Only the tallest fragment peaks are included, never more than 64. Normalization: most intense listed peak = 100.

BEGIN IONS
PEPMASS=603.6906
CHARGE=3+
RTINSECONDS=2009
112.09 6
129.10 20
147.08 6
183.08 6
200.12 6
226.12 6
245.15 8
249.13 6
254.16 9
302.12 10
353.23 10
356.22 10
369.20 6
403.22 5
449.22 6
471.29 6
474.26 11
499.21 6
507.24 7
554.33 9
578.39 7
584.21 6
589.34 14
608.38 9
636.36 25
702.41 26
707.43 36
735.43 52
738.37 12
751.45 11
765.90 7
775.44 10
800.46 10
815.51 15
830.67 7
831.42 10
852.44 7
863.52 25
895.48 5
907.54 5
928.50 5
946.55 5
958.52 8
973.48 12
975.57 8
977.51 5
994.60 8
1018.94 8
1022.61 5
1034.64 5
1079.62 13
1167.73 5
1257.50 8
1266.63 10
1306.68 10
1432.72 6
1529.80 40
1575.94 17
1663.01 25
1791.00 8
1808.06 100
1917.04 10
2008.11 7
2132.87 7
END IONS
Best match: PRVPWVKMILNKLSQ
Match confidence: 99%
PTMs: none | Molecular formula: C84H141N23O19S | Error: +0.3 ppm | Organism: Homo sapiens
Ions assigned:
y_1	147.08
y_5	589.34
y_6	702.41
y_7	815.51
y_8	946.55
b_2	254.16
b_3	353.23
b_5	636.36
b_6	735.43
b_7	863.52
b_8	994.60
b_9++	554.33
b_13	1575.94
b_14	1663.01
y_8-H2O	928.50
b_8-NH3	977.51
a_6	707.43
Imm-R-NH3	112.09

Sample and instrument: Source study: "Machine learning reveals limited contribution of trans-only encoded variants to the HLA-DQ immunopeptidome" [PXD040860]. The sample under study is from Homo sapiens. Conditions of this sample: run type: fraction series; strain: IHW09013; material: HLA-homozygous B lymphoblastoid cells; medium: RPMI with 15% fetal bovine serum and sodium pyruvate; extract: HLA-DQ-bound peptides (SPVL3 antibody affinity eluate); fraction: RP-HPLC fraction 27. Protease: none. Instrument for these spectra: TripleTOF 5600.